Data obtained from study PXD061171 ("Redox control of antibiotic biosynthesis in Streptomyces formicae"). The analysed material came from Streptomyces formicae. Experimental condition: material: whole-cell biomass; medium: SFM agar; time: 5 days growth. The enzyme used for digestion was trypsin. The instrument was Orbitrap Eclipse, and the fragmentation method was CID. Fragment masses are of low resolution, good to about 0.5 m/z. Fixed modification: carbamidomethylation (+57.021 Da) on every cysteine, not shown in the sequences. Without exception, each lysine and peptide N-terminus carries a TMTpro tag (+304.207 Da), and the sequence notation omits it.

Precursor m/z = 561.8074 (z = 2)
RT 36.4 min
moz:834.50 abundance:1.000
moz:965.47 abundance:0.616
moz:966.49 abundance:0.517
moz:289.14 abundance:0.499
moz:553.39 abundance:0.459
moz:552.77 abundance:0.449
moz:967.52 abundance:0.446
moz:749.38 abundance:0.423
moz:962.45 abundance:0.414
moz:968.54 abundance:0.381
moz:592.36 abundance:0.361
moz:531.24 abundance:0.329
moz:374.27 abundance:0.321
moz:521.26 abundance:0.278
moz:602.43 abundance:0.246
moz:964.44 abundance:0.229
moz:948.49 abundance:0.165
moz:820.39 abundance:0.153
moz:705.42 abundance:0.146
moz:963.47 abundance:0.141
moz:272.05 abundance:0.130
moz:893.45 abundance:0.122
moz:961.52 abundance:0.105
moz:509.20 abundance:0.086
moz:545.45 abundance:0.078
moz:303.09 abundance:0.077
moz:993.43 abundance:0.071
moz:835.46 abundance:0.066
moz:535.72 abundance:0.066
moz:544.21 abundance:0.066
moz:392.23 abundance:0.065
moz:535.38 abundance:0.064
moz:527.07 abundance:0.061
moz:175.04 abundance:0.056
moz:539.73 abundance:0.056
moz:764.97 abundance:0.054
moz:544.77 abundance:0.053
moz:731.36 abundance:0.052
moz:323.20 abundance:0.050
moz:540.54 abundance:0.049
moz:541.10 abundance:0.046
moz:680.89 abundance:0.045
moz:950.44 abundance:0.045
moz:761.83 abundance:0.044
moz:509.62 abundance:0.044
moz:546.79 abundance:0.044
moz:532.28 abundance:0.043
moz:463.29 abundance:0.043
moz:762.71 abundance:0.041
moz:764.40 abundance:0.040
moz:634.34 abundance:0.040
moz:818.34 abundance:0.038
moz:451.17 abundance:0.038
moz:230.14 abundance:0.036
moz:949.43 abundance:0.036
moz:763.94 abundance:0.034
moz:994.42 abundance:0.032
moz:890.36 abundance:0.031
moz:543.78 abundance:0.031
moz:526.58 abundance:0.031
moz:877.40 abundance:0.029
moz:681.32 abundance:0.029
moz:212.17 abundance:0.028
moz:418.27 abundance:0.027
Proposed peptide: SAELENR - 98%
Modifications: only the fixed ones
Formula: C40[13C]7H80N12[15N]2O17
Precursor error: +0.1 ppm
Matched intensity: 35%
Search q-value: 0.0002
Source protein: Circadian input-output histidine kinase CikA (KY5_5876, A0A291QHD3)
Protein positions: 1303-1309
Protein's organism: Streptomyces formicae
Neutral mass: 1121.600 Da
Stretches of unproven order: none
Ions assigned: 175.04 = y1 | 272.05 = y2-NH3 | 289.14 = y2 | 392.23 = b1 | 418.27 = y3 | 463.29 = b2 | 531.24 = y4 | 532.28 = y4 13C | 552.77 = p-H2O^2 | 592.36 = b3 | 705.42 = b4 | 731.36 = y6 | 834.50 = b5 | 835.46 = b5 13C | 948.49 = b6 | 949.43 = b6 13C